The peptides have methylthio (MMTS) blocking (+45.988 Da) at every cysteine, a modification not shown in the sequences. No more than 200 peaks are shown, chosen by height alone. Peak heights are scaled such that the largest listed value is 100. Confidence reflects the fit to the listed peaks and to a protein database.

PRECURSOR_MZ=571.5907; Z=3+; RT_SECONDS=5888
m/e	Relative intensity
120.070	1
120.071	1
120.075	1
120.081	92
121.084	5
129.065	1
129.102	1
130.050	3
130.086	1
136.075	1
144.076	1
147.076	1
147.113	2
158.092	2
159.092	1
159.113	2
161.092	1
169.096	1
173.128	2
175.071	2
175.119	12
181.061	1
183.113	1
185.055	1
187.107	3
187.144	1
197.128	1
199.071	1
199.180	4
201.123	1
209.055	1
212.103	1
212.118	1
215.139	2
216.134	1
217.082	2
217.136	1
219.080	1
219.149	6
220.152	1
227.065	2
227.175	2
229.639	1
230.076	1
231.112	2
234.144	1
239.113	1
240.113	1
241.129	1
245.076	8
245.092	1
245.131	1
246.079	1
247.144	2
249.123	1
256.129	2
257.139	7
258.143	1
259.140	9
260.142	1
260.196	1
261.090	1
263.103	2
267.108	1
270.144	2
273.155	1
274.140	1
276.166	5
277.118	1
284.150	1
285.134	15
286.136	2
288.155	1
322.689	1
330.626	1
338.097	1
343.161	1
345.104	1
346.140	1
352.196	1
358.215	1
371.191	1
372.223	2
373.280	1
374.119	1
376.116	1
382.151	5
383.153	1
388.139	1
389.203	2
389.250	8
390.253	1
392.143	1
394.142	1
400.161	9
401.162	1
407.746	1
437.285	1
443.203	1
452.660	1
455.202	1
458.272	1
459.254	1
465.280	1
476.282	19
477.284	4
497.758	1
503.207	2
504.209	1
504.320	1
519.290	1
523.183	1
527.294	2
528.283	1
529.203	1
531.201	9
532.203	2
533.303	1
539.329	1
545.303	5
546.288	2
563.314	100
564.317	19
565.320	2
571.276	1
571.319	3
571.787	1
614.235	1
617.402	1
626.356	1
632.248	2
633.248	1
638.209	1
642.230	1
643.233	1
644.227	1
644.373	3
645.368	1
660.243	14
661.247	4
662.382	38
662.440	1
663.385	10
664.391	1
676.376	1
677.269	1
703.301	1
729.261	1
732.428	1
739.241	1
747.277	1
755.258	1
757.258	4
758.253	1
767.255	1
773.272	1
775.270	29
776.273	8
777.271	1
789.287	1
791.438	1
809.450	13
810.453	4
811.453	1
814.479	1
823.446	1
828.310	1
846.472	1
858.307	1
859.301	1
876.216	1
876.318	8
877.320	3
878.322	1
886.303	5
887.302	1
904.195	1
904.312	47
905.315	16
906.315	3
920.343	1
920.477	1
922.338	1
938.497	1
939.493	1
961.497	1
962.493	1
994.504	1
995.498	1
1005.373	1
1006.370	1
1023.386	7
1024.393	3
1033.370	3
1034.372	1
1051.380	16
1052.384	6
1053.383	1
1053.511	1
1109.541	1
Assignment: HFDMEDEFVSSITR (confident)
Calculated monoisotopic mass: 1711.7512 Da; Share of listed intensity explained: 89%; Backbone bonds with an ion: 12 of 13; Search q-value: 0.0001; Precursor neutral mass: 1711.750 Da; Residues the ladder does not order: H1-F2
Matched peaks: 175.12 (y1+), 276.17 (y2+), 389.25 (y3+), 476.28 (y4+), 563.31 (y5+), 662.38 (y6+), 809.45 (y7+), 938.50 (y8+), 1053.51 (y9+), 285.13 (b2+), 400.16 (b3+), 531.20 (b4+), 660.24 (b5+), 330.63 (b5++), 775.27 (b6+), 388.14 (b6++), 904.31 (b7+), 452.66 (b7++), 1051.38 (b8+), 158.09 (y1-NH3+), 259.14 (y2-NH3+), 372.22 (y3-NH3+), 458.27 (y4-H2O+), 459.25 (y4-NH3+), 229.64 (y4-H2O++), 545.30 (y5-H2O+), 546.29 (y5-NH3+), 273.16 (y5-H2O++), 644.37 (y6-H2O+), 322.69 (y6-H2O++), 791.44 (y7-H2O+), 920.48 (y8-H2O+), 382.15 (b3-H2O+), 642.23 (b5-H2O+), 757.26 (b6-H2O+), 886.30 (b7-H2O+), 1033.37 (b8-H2O+), 257.14 (a2+), 503.21 (a4+), 632.25 (a5+), 747.28 (a6+), 876.32 (a7+), 1023.39 (a8+), 147.08 (internal SS-CO), 159.11 (internal VS-CO), 169.10 (internal VS-H2O), 173.13 (internal SI-CO), 175.07 (internal SS), 183.11 (internal SI-H2O), 187.11 (internal VS), 187.14 (internal IT-CO), 197.13 (internal IT-H2O), 201.12 (internal SI), 215.14 (internal IT), 217.08 (internal ED-CO), 219.15 (internal FV-CO), 227.07 (internal ED-H2O), 245.08 (internal ED), 247.14 (internal FV), 249.12 (internal EF-CO), 256.13 (internal VSS-H2O), 261.09 (internal ME), 263.10 (internal FD), 270.14 (internal SSI-H2O), 274.14 (internal VSS), 277.12 (internal EF), 288.16 (internal SSI), 374.12 (internal EDE), 376.12 (internal DME), 389.20 (internal SSIT), 392.14 (internal DEF), 394.14 (internal FDM), 523.18 (internal FDME), 120.08 (immonium F), 121.08 (immonium F iso1), 220.15 (internal FV-CO iso1), 246.08 (internal ED iso1), 258.14 (a2+ iso1), 260.14 (y2-NH3+ iso1), 286.14 (b2+ iso1), 383.15 (b3-H2O+ iso1), 390.25 (y3+ iso1), 401.16 (b3+ iso1), 477.28 (y4+ iso1), 504.21 (a4+ iso1), 532.20 (b4+ iso1), 564.32 (y5+ iso1), 565.32 (y5+ iso2), 633.25 (a5+ iso1), 643.23 (b5-H2O+ iso1), 661.25 (b5+ iso1), 663.39 (y6+ iso1), 664.39 (y6+ iso2), 776.27 (b6+ iso1), 777.27 (b6+ iso2), 810.45 (y7+ iso1), 811.45 (y7+ iso2), 877.32 (a7+ iso1), 878.32 (a7+ iso2), 887.30 (b7-H2O+ iso1), 905.32 (b7+ iso1), 906.32 (b7+ iso2), 939.49 (y8+ iso1), 1024.39 (a8+ iso1), 1034.37 (b8-H2O+ iso1), 1052.38 (b8+ iso1), 1053.38 (b8+ iso2)

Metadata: The sample analysed here came from Marchantia polymorpha. The digesting enzyme was trypsin. Instrument used: Orbitrap Exploris 480. Fragmentation used: HCD.